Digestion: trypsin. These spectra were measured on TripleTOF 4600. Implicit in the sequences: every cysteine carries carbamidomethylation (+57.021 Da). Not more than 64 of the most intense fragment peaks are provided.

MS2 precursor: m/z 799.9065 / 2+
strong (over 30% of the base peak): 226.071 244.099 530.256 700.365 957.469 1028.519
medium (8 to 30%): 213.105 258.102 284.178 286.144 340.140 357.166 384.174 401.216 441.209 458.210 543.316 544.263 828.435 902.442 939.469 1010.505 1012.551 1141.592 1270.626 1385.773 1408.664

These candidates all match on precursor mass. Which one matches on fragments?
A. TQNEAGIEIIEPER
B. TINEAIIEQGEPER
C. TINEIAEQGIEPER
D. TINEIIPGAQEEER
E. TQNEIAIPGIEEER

C.

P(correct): 99%
Fragment ions: y(3) at 401.216, b(4)-NH3 at 441.209, y(4) at 530.256, y(6) at 700.365, y(7) at 828.435, y(8)-H2O at 939.469, y(8) at 957.469, y(9)-H2O at 1010.505, y(9) at 1028.519, y(10) at 1141.592, y(11) at 1270.626